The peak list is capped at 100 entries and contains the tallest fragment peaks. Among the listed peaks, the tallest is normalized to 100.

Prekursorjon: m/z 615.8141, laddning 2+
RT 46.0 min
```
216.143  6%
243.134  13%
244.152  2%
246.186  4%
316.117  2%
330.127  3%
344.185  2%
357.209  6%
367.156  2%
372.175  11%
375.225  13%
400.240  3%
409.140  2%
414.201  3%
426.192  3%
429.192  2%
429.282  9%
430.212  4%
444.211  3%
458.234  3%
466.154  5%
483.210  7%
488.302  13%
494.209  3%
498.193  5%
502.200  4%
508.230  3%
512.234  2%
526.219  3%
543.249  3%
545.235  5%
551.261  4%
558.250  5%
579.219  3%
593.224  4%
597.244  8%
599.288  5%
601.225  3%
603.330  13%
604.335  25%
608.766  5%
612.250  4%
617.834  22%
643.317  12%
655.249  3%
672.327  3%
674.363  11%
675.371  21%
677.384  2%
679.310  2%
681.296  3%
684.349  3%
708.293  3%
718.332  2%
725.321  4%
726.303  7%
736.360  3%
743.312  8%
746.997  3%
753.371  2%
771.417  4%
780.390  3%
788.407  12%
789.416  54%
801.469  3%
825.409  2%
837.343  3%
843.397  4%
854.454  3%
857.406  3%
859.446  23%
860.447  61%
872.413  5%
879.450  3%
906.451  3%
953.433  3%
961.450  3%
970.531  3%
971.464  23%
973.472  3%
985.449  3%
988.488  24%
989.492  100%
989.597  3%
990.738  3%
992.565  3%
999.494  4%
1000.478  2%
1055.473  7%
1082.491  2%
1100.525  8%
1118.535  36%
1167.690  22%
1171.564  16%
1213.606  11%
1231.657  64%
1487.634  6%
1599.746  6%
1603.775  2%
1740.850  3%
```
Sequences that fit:
  LEEANADLEVK: 0.99
Chemical formula: C52H87N13O21 | Calculated mass: 1229.6139 Da | Matched intensity: 23% | Bonds covered: 8 of 10 | Residues the ladder does not order: L1-E2, V10-K11
Matched peaks: 243.134 = b2, 246.186 = y2, 330.127 = internal-EEA, 344.185 = a3, 357.209 = y3-H2O, 372.175 = b3, 375.225 = y3, 429.192 = internal-ADLE, 488.302 = y4, 603.330 = y5, 674.363 = y6, 725.321 = b7-H2O, 726.303 = b7-NH3, 743.312 = b7, 788.407 = y7, 859.446 = y8, 971.464 = y9-NH3, 985.449 = b9, 988.488 = y9, 1100.525 = y10-NH3

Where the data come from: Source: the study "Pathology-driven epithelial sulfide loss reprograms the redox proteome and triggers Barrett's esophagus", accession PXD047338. The sample analysed here came from Homo sapiens. Recorded for this sample: material: esophageal biopsy. Proteolysis was carried out with trypsin. Spectra were acquired on timsTOF Pro 2.